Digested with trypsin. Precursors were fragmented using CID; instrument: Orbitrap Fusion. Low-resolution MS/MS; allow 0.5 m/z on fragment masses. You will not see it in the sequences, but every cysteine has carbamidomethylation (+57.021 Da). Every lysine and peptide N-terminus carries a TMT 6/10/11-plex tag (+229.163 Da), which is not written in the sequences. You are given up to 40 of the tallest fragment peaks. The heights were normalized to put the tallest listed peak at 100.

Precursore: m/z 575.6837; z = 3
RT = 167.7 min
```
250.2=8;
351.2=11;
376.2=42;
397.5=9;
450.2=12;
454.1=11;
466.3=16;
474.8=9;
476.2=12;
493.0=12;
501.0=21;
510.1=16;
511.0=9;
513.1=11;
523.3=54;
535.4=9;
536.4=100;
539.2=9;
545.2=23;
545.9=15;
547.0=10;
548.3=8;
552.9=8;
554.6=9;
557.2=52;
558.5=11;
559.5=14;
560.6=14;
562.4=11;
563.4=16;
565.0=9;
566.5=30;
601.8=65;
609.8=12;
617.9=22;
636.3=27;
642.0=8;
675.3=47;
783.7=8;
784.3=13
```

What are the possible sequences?
EFQLLASALFK
Estimated confidence: 99%

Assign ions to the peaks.
376.2: y1
466.3: b6++
501.0: b7-H2O++
510.1: b7++
523.3: y2
536.4: b8-H2O++
601.8: b9++
636.3: y3
675.3: b10++

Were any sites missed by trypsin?
None.

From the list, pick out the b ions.
b6, b7, b9 and b10.